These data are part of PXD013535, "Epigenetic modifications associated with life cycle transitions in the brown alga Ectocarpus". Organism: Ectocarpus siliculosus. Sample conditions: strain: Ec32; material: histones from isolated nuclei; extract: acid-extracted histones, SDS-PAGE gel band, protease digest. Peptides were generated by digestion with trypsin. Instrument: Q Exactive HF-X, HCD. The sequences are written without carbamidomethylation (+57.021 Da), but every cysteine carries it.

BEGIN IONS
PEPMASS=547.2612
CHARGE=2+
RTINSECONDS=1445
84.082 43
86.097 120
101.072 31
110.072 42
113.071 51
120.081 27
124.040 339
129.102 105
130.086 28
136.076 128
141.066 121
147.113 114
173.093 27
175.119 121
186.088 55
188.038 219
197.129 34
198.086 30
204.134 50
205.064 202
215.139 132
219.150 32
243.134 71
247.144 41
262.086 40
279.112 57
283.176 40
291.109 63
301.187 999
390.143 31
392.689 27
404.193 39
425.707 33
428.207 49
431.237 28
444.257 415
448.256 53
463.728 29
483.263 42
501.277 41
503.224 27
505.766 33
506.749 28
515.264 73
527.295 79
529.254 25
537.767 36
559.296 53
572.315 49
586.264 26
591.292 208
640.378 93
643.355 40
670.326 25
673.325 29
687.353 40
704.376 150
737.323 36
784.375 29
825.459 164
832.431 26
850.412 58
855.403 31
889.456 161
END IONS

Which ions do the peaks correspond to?
175.119: y1 +R, 444.257: y4 +PTA, 591.292: y5 +M[Oxidation], 704.376: y6 +I, 832.431: y7 +Q, 889.456: y8 +G, 205.064: b2 +GM[Oxidation], 262.086: b3 +G, 390.143: b4 +Q, 503.224: b5 +I, 527.295: y5-CH4SO, 640.378: y6-CH4SO, 687.353: y6-NH3, 825.459: y8-CH4SO, 141.066: b2-CH4SO, 198.086: b3-CH4SO, 586.264: b6-CH4SO, 855.403: b9-CH4SO, 515.264: precursor-CH4SO++, 86.097: imm L/I, 101.072: imm Q

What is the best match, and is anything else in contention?
GM[Oxidation]GQIM[Oxidation]PTAR (99%)

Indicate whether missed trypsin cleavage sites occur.
No.

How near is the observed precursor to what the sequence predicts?
The mass error is +2.1 ppm, as the calculated m/z is 547.2601.

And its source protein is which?
EF2, translation elongation factor 2 (EF2, D7FZQ6), residues 740 to 749.